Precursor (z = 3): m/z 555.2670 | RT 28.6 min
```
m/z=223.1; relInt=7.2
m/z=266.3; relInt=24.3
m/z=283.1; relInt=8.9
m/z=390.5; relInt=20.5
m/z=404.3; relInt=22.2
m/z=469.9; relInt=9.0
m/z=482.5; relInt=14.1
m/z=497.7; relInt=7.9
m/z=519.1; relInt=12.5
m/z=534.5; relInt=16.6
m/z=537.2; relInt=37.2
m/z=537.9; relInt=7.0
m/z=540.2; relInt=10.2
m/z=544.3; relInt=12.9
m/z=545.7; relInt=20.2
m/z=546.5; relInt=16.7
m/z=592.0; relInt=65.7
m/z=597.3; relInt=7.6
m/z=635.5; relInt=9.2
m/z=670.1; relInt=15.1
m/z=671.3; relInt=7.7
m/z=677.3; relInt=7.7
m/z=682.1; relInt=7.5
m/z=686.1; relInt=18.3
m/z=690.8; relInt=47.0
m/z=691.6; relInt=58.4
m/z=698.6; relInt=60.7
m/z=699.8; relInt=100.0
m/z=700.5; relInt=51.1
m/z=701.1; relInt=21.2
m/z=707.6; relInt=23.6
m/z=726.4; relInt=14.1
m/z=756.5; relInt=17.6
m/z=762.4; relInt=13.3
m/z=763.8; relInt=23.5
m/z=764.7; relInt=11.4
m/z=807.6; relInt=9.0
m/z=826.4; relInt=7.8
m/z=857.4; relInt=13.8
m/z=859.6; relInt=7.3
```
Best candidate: HIQQYHMEDSEIK(+6) (confidence 99%)
PTMs: a heavy SILAC label on K13 | Error: +1.5 ppm | Bonds covered: 10 of 12 | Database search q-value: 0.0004 | Species: Mus musculus | Neutral mass: 1662.779 Da
Matched peaks:
223.1 a2
266.3 y2
404.3 b6 2+
469.9 b7 2+
497.7 y8 2+
534.5 b8 2+
592.0 b9 2+
597.3 y5
635.5 b10 2+
690.8 b11-H2O 2+
698.6 y11-H2O 2+
699.8 b11 2+
707.6 y11 2+
726.4 y6
756.5 b12 2+
763.8 y12 2+
857.4 y7

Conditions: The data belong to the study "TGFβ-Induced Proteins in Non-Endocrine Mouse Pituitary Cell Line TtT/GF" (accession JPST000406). The sample originates from Mus musculus. The study asks which proteins are induced by TGFβ in the mouse pituitary cell line TtT/GF, which has folliculostellate and pericyte-like properties. SILAC was used: vehicle-treated cells in light medium were mixed with heavy-labelled cells treated with TGFβ or with the TGFβ receptor I inhibitor SB431542, in three experiments, with fractionated samples measured twice. TtT/GF cells SILAC-labelled (light Arg/Lys vs 13C6 Arg/Lys); vehicle (light) mixed with TGFβ or SB431542 (heavy) samples; proteins fractionated into about 24 fractions; LC-MS/MS on LTQ Orbitrap. The sample: strain: TtT/GF; material: cultured cells; silac mix: vehicle (light) and TGFβ (heavy); fraction: fraction 7. The proteins had been digested by trypsin. The instrument was LTQ Orbitrap. Fragment tolerance: 0.5 m/z.